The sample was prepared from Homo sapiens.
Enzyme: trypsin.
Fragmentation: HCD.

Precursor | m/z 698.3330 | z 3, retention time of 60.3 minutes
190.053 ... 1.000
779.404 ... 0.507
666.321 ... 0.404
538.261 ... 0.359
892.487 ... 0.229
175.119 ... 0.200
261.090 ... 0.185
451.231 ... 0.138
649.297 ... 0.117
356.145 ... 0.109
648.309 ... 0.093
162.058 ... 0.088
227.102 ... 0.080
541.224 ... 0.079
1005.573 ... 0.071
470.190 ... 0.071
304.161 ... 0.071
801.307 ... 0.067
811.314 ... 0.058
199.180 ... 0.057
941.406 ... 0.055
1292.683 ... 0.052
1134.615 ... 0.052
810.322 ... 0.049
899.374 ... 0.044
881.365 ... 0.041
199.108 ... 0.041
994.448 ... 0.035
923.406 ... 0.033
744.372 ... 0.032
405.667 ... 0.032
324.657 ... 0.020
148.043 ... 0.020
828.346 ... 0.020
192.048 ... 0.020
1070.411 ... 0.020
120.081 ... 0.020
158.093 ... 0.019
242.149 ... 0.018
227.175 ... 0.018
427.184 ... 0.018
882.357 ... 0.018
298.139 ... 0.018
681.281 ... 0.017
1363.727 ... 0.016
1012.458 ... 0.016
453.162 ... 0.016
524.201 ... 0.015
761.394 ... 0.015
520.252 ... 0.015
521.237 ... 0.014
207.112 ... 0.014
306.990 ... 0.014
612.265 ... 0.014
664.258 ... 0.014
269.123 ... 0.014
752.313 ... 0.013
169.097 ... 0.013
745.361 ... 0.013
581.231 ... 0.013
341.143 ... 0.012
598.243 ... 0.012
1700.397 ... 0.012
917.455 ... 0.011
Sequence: [+42.0106]-M[+15.9949]APEENAGTELLLQSFER
Conf.: almost certain
Modified residues: acetylation on the N-terminus and oxidation on M1 | Chemical formula: C89H141N23O33S | Precursor mass error: -0.5 ppm | Share of listed intensity explained: 87% | Cleavages seen: 13 of 17 | From protein: Protein-lysine N-methyltransferase EEF2KMT (EEF2KMT, Q96G04) | Protein positions: 1-18 | Species: Homo sapiens
Interpreted peaks:
* 175.119 = y1 +R
* 304.161 = y2 +E
* 451.231 = y3 +F
* 538.261 = y4 +S
* 666.321 = y5 +Q
* 779.404 = y6 +L
* 892.487 = y7 +L
* 1005.573 = y8 +L
* 1134.615 = y9 +E
* 1292.683 = y11 +GT
* 1363.727 = y12 +A
* 190.053 = b1 +[+42.0106]-M[+15.9949]
* 261.090 = b2 +A
* 801.307 = b7
* 158.093 = y1-17
* 520.252 = y4-18
* 521.237 = y4-17
* 648.309 = y5-18
* 649.297 = y5-17
* 324.657 = y5-18(2+)
* 761.394 = y6-18
* 1070.411 = b10-18
* 162.058 = a1
* 169.097 = AP internal
* 199.108 = PE-28 internal
* 199.180 = LL-28 internal
* 227.102 = PE internal
* 227.175 = LL internal
* 242.149 = LQ internal
* 298.139 = APE internal
* 356.145 = PEE internal
* 427.184 = APEE internal
* 470.190 = PEEN internal
* 541.224 = PEENA internal
* 598.243 = PEENAG internal
* 120.081 = F immonium